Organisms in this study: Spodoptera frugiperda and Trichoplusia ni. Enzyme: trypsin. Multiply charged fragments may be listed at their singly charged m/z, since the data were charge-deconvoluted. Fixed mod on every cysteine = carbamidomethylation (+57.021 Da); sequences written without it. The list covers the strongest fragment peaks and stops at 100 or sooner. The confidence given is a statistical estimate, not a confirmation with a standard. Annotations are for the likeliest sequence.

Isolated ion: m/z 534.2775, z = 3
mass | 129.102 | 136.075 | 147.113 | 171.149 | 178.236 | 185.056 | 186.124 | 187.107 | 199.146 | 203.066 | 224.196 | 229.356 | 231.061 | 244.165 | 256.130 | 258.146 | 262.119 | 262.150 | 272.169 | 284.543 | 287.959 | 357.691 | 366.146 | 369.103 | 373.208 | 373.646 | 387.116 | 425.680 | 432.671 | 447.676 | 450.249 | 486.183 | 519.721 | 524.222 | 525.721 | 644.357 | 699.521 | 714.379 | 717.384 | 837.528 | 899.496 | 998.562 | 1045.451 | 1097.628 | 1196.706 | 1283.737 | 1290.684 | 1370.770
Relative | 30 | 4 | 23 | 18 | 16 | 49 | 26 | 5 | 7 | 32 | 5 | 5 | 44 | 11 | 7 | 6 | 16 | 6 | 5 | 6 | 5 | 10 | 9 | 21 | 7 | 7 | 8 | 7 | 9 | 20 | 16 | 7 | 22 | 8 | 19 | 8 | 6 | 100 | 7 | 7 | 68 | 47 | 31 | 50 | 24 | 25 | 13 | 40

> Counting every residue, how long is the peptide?
Length: 15 residues.

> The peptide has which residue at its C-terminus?
K (lysine).

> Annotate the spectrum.
714.38 = y6, 899.50 = y8, 1097.63 = y10, 998.56 = y9, 231.06 = b2, 1370.77 = y13, 203.07 = a2, 129.10 = y1-H2O, 186.12 = internal-GK, 1283.74 = y12, 1196.71 = y11, 147.11 = y1, 171.15 = internal-VV-CO, 450.25 = y8++, 357.69 = y6++, 387.12 = b4-H2O, 199.15 = internal-VV, 486.18 = b5-H2O, 373.21 = internal-SSVV, 258.15 = y2-NH3, 187.11 = internal-SV

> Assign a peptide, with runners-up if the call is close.
DDSSVVVGKPNDIQK
Est. probability: 99%

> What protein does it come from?
Nuclear pore complex protein Nup153 (LOC113506133, A0A7E5WVF1, Trichoplusia ni), residues 488 to 502.